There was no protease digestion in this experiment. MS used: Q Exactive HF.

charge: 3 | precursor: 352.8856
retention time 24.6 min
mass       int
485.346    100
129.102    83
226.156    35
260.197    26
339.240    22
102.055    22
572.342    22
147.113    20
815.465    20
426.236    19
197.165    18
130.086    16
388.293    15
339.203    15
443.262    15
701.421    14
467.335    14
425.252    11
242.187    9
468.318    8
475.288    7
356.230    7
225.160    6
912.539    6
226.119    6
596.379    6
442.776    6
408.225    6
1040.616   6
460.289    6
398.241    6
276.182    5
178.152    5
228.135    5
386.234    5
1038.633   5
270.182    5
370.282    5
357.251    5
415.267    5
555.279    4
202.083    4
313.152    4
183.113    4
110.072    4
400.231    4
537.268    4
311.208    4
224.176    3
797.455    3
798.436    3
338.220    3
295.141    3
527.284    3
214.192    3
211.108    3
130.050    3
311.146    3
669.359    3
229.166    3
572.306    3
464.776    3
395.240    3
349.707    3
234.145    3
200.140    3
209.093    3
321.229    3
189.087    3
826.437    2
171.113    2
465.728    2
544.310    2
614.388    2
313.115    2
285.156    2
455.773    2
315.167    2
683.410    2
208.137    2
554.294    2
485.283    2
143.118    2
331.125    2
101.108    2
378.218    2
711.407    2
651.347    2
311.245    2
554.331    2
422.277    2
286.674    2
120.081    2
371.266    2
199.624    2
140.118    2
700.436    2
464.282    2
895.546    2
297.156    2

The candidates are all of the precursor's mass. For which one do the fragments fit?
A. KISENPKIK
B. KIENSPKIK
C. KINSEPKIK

The answer is KINSEPKIK, option C.

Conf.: almost certain, 99%
Ions assigned:
  485.35 y4
  129.10 y1-H2O
  226.16 int PK
  260.20 y2
  339.24 int PKI
  102.06 immonium E
  147.11 y1
  815.47 y7
  426.24 b4-NH3
  130.09 y1-NH3
  388.29 y3
  339.20 b3-NH3
  443.26 b4
  701.42 y6
  467.34 y4-H2O
  425.25 b4-H2O
  242.19 b2
  468.32 y4-NH3
  356.23 b3
  225.16 b2-NH3
  596.38 y5-H2O
  228.14 int IN
  370.28 y3-H2O
  415.27 a4
  555.28 b5-NH3
  202.08 int NS
  224.18 b2-H2O
  797.46 b7
  798.44 y7-NH3
  338.22 b3-H2O
  214.19 a2
  669.36 b6
  572.31 b5
  464.78 y8 2+
  200.14 int IN-CO
  544.31 a5
  614.39 y5
  313.12 int NSE-H2O
  455.77 b8 2+
  315.17 int INS
  683.41 y6-H2O
  554.29 b5-H2O
  331.13 int NSE
  101.11 a1
  651.35 b6-H2O
  371.27 y3-NH3
  297.16 int INS-H2O